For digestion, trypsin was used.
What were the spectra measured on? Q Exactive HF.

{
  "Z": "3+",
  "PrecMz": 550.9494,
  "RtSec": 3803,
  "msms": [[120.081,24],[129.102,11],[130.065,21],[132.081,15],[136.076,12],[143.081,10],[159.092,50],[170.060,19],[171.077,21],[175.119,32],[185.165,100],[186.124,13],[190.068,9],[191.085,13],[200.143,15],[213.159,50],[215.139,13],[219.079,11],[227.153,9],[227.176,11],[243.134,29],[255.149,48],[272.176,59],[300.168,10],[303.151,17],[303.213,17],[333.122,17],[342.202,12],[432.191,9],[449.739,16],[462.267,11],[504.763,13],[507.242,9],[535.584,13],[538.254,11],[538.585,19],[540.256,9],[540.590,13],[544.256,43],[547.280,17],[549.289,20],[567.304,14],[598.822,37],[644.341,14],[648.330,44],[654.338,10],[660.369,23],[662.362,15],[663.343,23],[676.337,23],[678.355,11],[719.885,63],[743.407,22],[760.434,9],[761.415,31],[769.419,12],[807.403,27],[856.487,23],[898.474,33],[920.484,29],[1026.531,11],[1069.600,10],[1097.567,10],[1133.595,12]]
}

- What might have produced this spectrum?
  WLSMNVLM(ox)LDEKR, 0.99

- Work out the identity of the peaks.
  272.176	a2
159.092	immonium W
175.119	y1
920.484	y7
807.403	y6
856.487	y7-CH4SO
660.369	y5
676.337	y11(2+)
743.407	y6-CH4SO
303.213	y2
333.122	internal-SMN
547.280	y4
567.304	y9(2+)
644.341	y11-CH4SO(2+)
1133.595	y9
300.168	b2
1069.600	y9-CH4SO
432.191	internal-SMNV
Likely also present: LVLEVAQHLGESTVR, charge 3, m/z 550.98; its peaks: b2 213.159, y4 462.267, y6 648.330, y7 761.415, y8 898.474, y9 1026.531, y10 1097.567